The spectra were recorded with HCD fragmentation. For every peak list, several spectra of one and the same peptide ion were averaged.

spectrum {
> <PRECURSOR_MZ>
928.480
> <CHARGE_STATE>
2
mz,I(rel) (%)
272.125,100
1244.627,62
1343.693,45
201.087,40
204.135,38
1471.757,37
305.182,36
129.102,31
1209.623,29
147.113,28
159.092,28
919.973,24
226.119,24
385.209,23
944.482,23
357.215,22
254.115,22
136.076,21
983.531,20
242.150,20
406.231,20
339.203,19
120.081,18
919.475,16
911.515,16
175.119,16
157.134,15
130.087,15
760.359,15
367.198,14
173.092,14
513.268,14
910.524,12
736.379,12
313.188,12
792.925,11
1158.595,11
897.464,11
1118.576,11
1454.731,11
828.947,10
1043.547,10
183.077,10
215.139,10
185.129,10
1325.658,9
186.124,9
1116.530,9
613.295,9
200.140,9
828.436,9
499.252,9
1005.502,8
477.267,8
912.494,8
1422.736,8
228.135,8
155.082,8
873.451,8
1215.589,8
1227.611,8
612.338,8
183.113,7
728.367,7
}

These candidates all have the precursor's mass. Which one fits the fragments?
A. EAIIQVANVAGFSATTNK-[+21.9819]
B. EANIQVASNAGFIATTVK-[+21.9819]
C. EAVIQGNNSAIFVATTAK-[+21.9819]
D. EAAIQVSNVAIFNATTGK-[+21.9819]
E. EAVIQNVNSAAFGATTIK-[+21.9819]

Answer: D
Totals of matched b and y ions: 2 for A, 3 for B, 6 for C, 20 for D and 4 for E.

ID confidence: near certain
Annotated peaks:
immonium F	120.08
internal AI-CO	157.13
a2	173.09
b2-H2O	183.08
internal AI	185.13
internal QV-CO	200.14
b2	201.09
y2	226.12
internal QV	228.14
internal IQ	242.15
b3-H2O	254.12
b3	272.13
internal AIQ	313.19
a4	357.22
b4-H2O	367.20
b4	385.21
y5	499.25
b5	513.27
b6	612.34
y6	613.30
y14 2+	736.38
y7	760.36
y15 2+	792.93
y16 2+	828.44
y16 2+ isotope	828.95
y8	873.45
b9	912.49
precursor-H2O 2+	919.48
precursor-NH3 2+	919.97
y9	944.48
b10	983.53
y10	1043.55
y12-NH3	1227.61
y12	1244.63
y13	1343.69
y14-NH3	1454.73
y14	1471.76